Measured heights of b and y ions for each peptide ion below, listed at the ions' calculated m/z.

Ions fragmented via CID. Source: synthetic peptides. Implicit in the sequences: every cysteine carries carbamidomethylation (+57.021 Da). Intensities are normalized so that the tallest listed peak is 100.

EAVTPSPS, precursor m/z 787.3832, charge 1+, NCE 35
300.155;3.0 = b3
387.187;100.0 = y4
401.203;7.0 = b4
488.235;20.0 = y5
585.288;19.0 = b6
587.304;14.0 = y6

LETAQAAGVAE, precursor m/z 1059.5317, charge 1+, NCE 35
517.262;2.0 = y6
614.314;4.0 = b6
685.352;6.0 = b7
742.373;8.0 = b8
841.441;75.0 = b9
912.479;36.0 = b10
946.448;100.0 = y10

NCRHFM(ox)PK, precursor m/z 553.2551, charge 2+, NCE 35
244.166;46.0 = y2
275.081;5.0 = b2
284.624;2.0 = b4(2+)
338.168;1.0 = y5(2+)
358.158;8.0 = b5(2+)
391.201;18.0 = y3
416.218;6.0 = y6(2+)
431.182;13.0 = b3
431.676;37.0 = b6(2+)
480.202;13.0 = b7(2+)
496.234;18.0 = y7(2+)
538.269;41.0 = y4
568.241;14.0 = b4
675.328;15.0 = y5
715.309;32.0 = b5
831.429;6.0 = y6
862.345;100.0 = b6
959.397;8.0 = b7

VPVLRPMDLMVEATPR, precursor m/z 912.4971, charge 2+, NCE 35
272.172;2.4 = y2
296.197;2.4 = b3
373.219;2.4 = y3
409.281;4.9 = b4
444.257;31.7 = y4
565.382;39.0 = b5
573.299;4.9 = y5
576.817;4.9 = b10(2+)
626.351;2.4 = b11(2+)
672.367;3.7 = y6
690.873;3.7 = b12(2+)
708.360;3.7 = y12(2+)
726.391;1.2 = b13(2+)
764.902;4.9 = y13(2+)
776.915;2.4 = b14(2+)
793.475;7.3 = b7
803.408;7.3 = y7
814.437;6.1 = y14(2+)
862.963;9.8 = y15(2+)
908.502;8.5 = b8
916.492;92.7 = y8
1021.586;6.1 = b9
1031.519;7.3 = y9
1152.627;11.0 = b10
1162.559;2.4 = y10
1251.695;11.0 = b11
1259.612;100.0 = y11
1380.738;53.7 = b12
1451.775;8.5 = b13
1552.823;14.6 = b14
1649.875;2.4 = b15

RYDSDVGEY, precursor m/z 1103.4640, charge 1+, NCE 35
320.172;2.0 = b2
435.199;32.0 = b3
522.231;6.0 = b4
637.258;100.0 = b5
736.326;7.0 = b6
793.348;7.0 = b7
922.390;49.0 = b8

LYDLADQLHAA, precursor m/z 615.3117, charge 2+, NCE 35
277.155;15.8 = b2
298.151;12.3 = y3
392.182;26.3 = b3
411.235;10.5 = y4
477.238;15.8 = y9(2+)
505.266;14.0 = b4
535.269;24.6 = b9(2+)
539.294;14.0 = y5
558.770;45.6 = y10(2+)
570.788;100.0 = b10(2+)
576.303;26.3 = b5
654.321;42.1 = y6
691.330;10.5 = b6
725.358;38.6 = y7
819.388;7.0 = b7
838.442;15.8 = y8
932.472;8.8 = b8
953.469;63.1 = y9
1069.531;8.8 = b9

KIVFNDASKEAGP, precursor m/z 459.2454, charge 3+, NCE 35
173.092;3.0 = y2
242.186;2.0 = b2
294.653;5.0 = y6(2+)
301.687;2.0 = b5(2+)
330.172;5.0 = y7(2+)
341.255;6.0 = b3
359.200;10.0 = b6(2+)
387.685;3.0 = y8(2+)
394.719;42.0 = b7(2+)
438.235;6.0 = b8(2+)
444.707;5.0 = y9(2+)
488.323;3.0 = b4
501.267;9.0 = y5
502.282;3.0 = b9(2+)
518.241;2.0 = y10(2+)
566.803;2.0 = b10(2+)
567.775;2.0 = y11(2+)
588.299;51.0 = y6
602.366;9.0 = b5
624.317;2.0 = y12(2+)
630.833;100.0 = b12(2+)
659.336;4.0 = y7
717.393;17.0 = b6
788.430;3.0 = b7

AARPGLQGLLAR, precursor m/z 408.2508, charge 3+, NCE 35
143.081;2.0 = b2
175.119;2.0 = y1
236.666;3.0 = y4(2+)
246.156;14.0 = y2
265.176;3.0 = y5(2+)
283.674;10.0 = b6(2+)
299.183;5.0 = b3
329.206;11.0 = y6(2+)
347.703;100.0 = b7(2+)
359.240;33.0 = y3
376.214;16.0 = b8(2+)
385.748;1.0 = y7(2+)
396.235;3.0 = b4
432.756;28.0 = b9(2+)
453.257;2.0 = b5
462.785;5.0 = y9(2+)
472.324;8.0 = y4
489.298;15.0 = b10(2+)
524.817;2.0 = b11(2+)
529.346;57.0 = y5
540.835;9.0 = y10(2+)
566.341;14.0 = b6
576.354;2.0 = y11(2+)
657.404;2.0 = y6
694.399;3.0 = b7
751.421;3.0 = b8

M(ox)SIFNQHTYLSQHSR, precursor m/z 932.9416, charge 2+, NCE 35
348.159;22.4 = b3
399.210;15.8 = y3
445.728;2.6 = y7(2+)
527.268;17.1 = y4
564.781;3.9 = y9(2+)
609.270;2.6 = b5
614.300;86.9 = y5
669.811;1.3 = b11(2+)
685.832;9.2 = y11(2+)
727.385;51.3 = y6
737.329;9.2 = b6
759.366;31.6 = y12(2+)
815.908;38.2 = y13(2+)
859.424;3.9 = y14(2+)
874.388;36.8 = b7
890.448;69.7 = y7
975.435;11.8 = b8
991.496;100.0 = y8
1128.554;92.1 = y9
1138.499;36.8 = b9
1251.583;32.9 = b10
1256.613;50.0 = y10
1338.615;15.8 = b11
1370.656;27.6 = y11
1466.673;17.1 = b12
1517.724;21.1 = y12
1603.732;9.2 = b13
1690.764;10.5 = b14

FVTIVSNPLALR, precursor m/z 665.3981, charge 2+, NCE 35
247.144;8.0 = b2
288.203;6.0 = y2
348.192;9.0 = b3
359.240;10.0 = y3
435.264;2.0 = y8(2+)
461.276;13.0 = b4
472.324;2.0 = y4
491.806;1.0 = y9(2+)
542.330;52.0 = y10(2+)
560.344;27.0 = b5
569.377;43.0 = y5
591.864;3.0 = y11(2+)
647.376;23.0 = b6
683.420;37.0 = y6
761.419;9.0 = b7
770.452;100.0 = y7
858.472;1.0 = b8
869.520;75.0 = y8
971.556;5.0 = b9
982.604;16.0 = y9
1042.593;3.0 = b10
1083.652;32.0 = y10
1155.677;5.0 = b11

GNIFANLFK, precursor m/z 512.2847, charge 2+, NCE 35
172.072;16.0 = b2
285.156;23.0 = b3
294.181;11.0 = y2
407.265;3.0 = y3
426.753;12.0 = y7(2+)
432.224;10.0 = b4
483.774;6.0 = y8(2+)
503.261;45.0 = b5
521.308;11.0 = y4
592.345;43.0 = y5
617.304;2.0 = b6
730.388;4.0 = b7
739.414;100.0 = y6
852.498;19.0 = y7
877.457;5.0 = b8

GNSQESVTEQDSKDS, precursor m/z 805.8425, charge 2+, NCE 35
259.104;2.0 = b3
349.172;6.0 = y3
387.162;2.0 = b4
436.204;21.0 = y4
504.728;1.0 = y9(2+)
516.205;17.0 = b5
551.231;41.0 = y5
603.237;6.0 = b6
676.794;11.0 = y12(2+)
679.289;40.0 = y6
695.808;6.0 = b13(2+)
702.305;32.0 = b7
720.310;34.0 = y13(2+)
753.321;100.0 = b14(2+)
777.332;5.0 = y14(2+)
909.380;98.0 = y8
932.396;17.0 = b9
1008.448;20.0 = y9
1060.454;20.0 = b10
1095.480;60.0 = y10
1175.481;23.0 = b11
1224.523;30.0 = y11
1262.513;10.0 = b12
1352.581;3.0 = y12
1390.608;4.0 = b13
1439.613;3.0 = y13

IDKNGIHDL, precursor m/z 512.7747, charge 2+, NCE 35
229.118;6.0 = b2
247.129;6.0 = y2
357.213;4.0 = b3
384.188;19.0 = y3
389.714;15.0 = b7(2+)
398.719;37.0 = y7(2+)
447.227;100.0 = b8(2+)
456.233;72.0 = y8(2+)
471.256;9.0 = b4
497.272;7.0 = y4
554.293;7.0 = y5
641.362;10.0 = b6
668.336;16.0 = y6
778.421;8.0 = b7
796.431;11.0 = y7
893.448;5.0 = b8
911.458;18.0 = y8

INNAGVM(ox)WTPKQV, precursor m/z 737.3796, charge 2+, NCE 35
228.134;8.3 = b2
246.145;2.1 = y2
342.177;4.2 = b3
374.240;14.6 = y3
413.214;12.5 = b4
453.231;2.1 = y7(2+)
471.293;83.3 = y4
502.765;8.3 = y8(2+)
531.276;6.2 = y9(2+)
566.795;6.2 = y10(2+)
569.304;6.2 = b6
572.340;27.1 = y5
614.811;6.2 = b11(2+)
623.816;22.9 = y11(2+)
678.840;100.0 = b12(2+)
680.838;22.9 = y12(2+)
716.340;16.7 = b7
758.420;14.6 = y6
902.419;10.4 = b8
905.455;22.9 = y7
1003.467;25.0 = b9
1004.523;16.7 = y8
1061.545;20.8 = y9
1132.582;10.4 = y10
1228.614;8.3 = b11
1246.625;12.5 = y11